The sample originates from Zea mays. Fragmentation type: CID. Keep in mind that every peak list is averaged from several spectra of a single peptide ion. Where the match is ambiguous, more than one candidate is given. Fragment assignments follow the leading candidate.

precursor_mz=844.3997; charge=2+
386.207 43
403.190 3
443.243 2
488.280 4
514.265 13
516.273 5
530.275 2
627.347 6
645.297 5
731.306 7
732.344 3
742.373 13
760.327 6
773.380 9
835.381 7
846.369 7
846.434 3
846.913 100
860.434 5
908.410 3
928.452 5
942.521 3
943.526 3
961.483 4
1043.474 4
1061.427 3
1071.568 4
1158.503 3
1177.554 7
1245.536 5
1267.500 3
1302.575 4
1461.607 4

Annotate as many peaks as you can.
y4	386.207
y5 +Q	514.265
y6 +L	627.347
y7 +D	742.373
y8 +W	928.452
y9 +D	1043.474
y10 +D	1158.503
y11 +S	1245.536
y13 +SE	1461.607
y13++	731.306
b4	443.243
b5 +S	530.275
b6 +D	645.297
b7 +D	760.327
b9 +WD	1061.427
b11 +LQ	1302.575
precursor-H2O++	835.381

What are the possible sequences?
LLSESDDWDLQPGGR, 99%

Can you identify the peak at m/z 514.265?
The ion observed at m/z 514.265 is y5. It represents the last 5 residues (QPGGR), charge 1+.

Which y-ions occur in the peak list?
y4, y5, y6, y7, y8, y9, y10, y11 and y13.

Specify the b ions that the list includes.
b4, b5, b6, b7, b9 and b11.